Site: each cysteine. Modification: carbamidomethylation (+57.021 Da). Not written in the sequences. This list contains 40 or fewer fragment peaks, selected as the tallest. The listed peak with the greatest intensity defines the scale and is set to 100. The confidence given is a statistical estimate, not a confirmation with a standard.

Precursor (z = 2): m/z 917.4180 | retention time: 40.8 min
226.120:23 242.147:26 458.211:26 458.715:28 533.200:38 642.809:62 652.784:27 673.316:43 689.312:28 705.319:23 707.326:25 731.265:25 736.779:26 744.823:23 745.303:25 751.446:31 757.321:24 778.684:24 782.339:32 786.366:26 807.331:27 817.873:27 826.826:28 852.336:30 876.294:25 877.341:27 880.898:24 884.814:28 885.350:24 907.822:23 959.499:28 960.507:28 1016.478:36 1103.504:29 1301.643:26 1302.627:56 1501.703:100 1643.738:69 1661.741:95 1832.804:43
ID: RCAGEQVNVSSIEACPG
Assignment confidence: highly likely
Next best: none in contention
PTMs: only the fixed ones
Elemental formula: C72H120N24O28S2
Theoretical neutral mass: 1832.8145 Da
Error: +3.8 ppm
Backbone bonds with an ion: 4 of 16
Measured neutral mass: 1832.821 Da
Annotation: 533.200 [y_5]; 458.211 [b_8(2+)]; 1301.643 [b_12]; 1501.703 [b_14 +EA]; 1661.741 [b_15 +C]; 642.809 [b_12-17(2+)]; 707.326 [b_13-17(2+)]; 1643.738 [b_15-18]; 458.715 [b_8(2+)+i]

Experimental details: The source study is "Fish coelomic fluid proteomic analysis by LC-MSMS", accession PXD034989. The proteins had been digested by trypsin. Instrument | timsTOF Pro.